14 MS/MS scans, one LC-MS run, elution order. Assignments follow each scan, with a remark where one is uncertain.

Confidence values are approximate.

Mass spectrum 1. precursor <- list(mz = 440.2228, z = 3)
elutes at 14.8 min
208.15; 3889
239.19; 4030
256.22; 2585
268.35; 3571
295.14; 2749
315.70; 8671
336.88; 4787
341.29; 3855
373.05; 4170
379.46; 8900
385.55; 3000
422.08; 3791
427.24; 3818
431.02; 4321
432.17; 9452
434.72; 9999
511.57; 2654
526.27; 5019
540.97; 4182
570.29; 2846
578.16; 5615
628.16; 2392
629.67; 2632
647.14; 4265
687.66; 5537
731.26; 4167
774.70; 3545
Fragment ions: -
Possible peptides: not identified
Observed mass: 1317.647 Da

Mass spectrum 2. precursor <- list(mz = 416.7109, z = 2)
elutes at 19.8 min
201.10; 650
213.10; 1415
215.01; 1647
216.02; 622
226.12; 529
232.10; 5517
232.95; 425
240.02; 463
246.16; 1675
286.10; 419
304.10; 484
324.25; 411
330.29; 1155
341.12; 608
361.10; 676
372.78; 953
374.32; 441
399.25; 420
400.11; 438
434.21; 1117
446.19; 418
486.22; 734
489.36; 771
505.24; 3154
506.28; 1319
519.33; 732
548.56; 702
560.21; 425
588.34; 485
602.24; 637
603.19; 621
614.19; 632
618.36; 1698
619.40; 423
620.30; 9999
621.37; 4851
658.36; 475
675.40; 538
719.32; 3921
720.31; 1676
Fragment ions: -
Possible peptides: unidentified
Observed mass: 831.407 Da

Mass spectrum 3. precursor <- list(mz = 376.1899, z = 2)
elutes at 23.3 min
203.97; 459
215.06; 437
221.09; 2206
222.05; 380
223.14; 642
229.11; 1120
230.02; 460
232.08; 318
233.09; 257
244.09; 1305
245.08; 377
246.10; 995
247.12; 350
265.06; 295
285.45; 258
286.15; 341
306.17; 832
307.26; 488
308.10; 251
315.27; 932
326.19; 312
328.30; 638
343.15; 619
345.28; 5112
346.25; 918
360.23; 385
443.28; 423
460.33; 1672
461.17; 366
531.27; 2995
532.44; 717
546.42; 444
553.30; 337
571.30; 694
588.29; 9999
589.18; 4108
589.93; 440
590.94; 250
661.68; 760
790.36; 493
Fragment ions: y2 = 246.10 | y3 = 345.28 | y4 = 460.33 | y5 = 531.27 | y6 = 588.29 | b2 = 221.09 | y2-NH3 = 229.11 | y4-NH3 = 443.28 | y6-NH3 = 571.30 | y4 iso1 = 461.17 | y5 iso1 = 532.44 | y6 iso1 = 589.18
Possible peptides:
#1 YGADVAR (0.95)
Precursor mass error: -1.1 ppm | Bonds covered: 5 of 6 | Observed mass: 750.365 Da

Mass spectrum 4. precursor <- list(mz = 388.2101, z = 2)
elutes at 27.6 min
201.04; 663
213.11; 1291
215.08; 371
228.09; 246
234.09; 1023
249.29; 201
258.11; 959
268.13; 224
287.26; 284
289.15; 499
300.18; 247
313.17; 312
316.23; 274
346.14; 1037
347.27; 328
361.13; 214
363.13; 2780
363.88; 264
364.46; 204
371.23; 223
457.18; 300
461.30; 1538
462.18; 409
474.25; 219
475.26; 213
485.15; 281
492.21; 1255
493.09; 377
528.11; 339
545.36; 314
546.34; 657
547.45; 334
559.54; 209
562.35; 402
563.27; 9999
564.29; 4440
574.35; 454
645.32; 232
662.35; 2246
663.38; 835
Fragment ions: y3 = 363.13 | y4 = 492.21 | y5 = 563.27 | y6 = 662.35 | b2 = 213.11 | y2-NH3 = 289.15 | y3-NH3 = 346.14 | y4-H2O = 474.25 | y6-NH3 = 645.32 | y4 iso1 = 493.09 | y5 iso1 = 564.29 | y6 iso1 = 663.38
Possible peptides:
#1 LVAEGMR (0.85)
Precursor mass error: -0.2 ppm | Bonds covered: 4 of 6 | Observed mass: 774.406 Da

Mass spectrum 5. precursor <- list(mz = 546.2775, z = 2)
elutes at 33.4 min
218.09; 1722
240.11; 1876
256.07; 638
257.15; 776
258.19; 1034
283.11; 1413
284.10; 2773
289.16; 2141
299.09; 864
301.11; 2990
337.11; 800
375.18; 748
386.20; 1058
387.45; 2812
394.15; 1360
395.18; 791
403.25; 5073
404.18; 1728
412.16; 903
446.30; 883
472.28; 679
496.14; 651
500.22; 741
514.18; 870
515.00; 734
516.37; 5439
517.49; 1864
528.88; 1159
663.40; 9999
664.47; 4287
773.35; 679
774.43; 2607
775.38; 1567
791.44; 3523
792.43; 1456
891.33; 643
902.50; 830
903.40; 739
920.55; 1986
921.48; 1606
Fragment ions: -
Possible peptides: unassigned
Observed mass: 1090.540 Da

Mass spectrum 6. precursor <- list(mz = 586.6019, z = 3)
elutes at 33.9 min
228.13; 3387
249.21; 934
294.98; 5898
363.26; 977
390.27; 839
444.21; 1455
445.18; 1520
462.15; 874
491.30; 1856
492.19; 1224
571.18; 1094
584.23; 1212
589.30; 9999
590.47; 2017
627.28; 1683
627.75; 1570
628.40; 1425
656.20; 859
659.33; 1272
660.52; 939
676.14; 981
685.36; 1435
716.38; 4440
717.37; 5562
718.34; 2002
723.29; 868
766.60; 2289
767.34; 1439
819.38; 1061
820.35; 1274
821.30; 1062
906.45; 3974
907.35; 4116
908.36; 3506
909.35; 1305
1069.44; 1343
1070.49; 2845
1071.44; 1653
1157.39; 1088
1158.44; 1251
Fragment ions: -
Possible peptides: unknown
Observed mass: 1756.784 Da

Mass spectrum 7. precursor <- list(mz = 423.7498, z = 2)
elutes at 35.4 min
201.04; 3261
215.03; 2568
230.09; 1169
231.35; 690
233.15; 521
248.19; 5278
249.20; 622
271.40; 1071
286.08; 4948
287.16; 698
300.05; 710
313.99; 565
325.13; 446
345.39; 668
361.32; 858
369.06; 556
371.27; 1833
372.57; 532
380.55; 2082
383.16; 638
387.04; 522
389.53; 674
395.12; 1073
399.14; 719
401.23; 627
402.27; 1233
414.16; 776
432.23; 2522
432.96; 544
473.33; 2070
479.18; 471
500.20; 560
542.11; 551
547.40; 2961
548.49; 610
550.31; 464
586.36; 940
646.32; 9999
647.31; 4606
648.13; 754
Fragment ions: y2 = 248.19 | y3 = 361.32 | y4 = 432.23 | y5 = 547.40 | y6 = 646.32 | b2 = 201.04 | b3 = 300.05 | y2-H2O = 230.09 | y4-H2O = 414.16 | y5 iso1 = 548.49 | y6 iso1 = 647.31
Possible peptides:
#1 TVVDAITK (0.85)
Precursor mass error: -0.9 ppm | Bonds covered: 5 of 7 | Observed mass: 845.485 Da

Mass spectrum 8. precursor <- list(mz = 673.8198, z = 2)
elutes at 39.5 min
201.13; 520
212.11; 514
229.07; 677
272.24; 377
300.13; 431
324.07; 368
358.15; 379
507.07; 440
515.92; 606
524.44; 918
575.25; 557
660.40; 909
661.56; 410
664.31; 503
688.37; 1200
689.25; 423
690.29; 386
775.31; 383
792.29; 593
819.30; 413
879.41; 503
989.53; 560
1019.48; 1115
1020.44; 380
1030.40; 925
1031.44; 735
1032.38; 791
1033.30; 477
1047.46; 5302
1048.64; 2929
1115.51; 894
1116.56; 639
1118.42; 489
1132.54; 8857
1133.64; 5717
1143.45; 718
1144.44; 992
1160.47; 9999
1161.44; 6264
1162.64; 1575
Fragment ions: -
Possible peptides: unidentified
Observed mass: 1345.625 Da

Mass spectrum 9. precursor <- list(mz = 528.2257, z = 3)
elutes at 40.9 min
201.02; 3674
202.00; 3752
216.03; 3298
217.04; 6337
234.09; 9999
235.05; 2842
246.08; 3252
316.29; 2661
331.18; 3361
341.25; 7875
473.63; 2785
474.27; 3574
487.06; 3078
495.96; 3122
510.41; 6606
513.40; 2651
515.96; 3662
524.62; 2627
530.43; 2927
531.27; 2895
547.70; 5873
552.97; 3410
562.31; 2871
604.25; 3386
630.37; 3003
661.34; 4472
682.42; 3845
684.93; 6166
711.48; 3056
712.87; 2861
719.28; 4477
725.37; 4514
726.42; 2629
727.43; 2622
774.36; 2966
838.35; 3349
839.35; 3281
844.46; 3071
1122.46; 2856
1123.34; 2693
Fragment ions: -
Possible peptides: unknown
Observed mass: 1581.655 Da

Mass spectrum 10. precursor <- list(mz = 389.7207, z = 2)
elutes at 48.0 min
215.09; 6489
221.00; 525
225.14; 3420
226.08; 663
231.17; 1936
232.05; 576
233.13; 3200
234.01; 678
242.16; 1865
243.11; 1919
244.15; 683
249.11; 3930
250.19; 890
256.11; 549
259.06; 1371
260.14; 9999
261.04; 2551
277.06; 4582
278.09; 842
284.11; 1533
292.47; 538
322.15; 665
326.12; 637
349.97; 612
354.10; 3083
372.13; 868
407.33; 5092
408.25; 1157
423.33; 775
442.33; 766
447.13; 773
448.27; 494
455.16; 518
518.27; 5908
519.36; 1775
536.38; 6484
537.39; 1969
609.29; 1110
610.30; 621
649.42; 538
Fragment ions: -
Possible peptides: no reliable match
Observed mass: 777.427 Da

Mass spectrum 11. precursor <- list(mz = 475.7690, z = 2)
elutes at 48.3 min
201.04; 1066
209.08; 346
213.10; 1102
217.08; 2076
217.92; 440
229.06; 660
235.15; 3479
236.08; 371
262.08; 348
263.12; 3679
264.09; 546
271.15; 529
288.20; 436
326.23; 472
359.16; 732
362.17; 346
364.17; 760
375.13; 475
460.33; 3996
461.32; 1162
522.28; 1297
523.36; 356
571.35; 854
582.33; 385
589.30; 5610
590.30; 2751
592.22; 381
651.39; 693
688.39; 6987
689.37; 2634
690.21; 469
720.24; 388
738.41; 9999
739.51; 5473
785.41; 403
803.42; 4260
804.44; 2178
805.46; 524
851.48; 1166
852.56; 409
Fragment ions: -
Possible peptides: unknown
Observed mass: 949.523 Da

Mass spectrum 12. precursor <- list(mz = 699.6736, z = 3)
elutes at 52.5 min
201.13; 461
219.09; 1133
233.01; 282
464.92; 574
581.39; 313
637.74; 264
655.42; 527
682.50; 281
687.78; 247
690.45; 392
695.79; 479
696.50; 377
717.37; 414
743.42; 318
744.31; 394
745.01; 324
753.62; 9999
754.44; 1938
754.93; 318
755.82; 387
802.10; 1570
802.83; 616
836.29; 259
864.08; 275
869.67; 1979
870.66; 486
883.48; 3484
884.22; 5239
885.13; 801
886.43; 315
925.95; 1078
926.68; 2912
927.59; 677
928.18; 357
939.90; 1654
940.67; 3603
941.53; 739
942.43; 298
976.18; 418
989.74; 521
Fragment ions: -
Possible peptides: none found
Observed mass: 2095.999 Da

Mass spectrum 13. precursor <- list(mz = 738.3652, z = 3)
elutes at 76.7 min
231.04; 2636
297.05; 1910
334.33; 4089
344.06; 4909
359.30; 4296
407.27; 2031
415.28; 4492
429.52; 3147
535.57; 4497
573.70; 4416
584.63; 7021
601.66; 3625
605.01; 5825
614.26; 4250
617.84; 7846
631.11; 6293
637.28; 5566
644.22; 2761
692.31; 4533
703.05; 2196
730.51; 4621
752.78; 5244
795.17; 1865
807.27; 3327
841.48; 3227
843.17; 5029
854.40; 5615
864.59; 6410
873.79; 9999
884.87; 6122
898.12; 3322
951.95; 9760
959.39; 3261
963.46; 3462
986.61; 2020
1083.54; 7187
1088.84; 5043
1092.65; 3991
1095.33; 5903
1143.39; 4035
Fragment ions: -
Possible peptides: not identified
Observed mass: 2212.074 Da

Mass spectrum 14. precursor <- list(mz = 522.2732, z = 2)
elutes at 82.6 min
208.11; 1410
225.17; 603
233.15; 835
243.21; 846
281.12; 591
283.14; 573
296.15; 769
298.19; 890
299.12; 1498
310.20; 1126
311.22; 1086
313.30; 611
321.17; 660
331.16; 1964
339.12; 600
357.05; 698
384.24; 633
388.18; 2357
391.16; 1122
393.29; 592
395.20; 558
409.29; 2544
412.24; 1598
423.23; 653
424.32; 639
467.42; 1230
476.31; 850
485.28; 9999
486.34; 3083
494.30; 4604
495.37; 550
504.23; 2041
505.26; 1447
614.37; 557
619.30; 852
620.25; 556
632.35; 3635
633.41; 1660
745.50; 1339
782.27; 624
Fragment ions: -
Possible peptides: unassigned
Observed mass: 1042.532 Da

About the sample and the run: The sample was prepared from Arabidopsis thaliana. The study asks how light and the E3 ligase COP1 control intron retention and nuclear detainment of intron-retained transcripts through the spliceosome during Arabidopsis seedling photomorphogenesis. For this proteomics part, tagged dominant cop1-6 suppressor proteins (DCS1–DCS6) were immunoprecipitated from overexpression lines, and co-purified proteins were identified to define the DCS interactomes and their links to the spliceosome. For digestion, trypsin was used. Acquired on Orbitrap Fusion with HCD. Expect fragment mass errors of up to 0.5 m/z.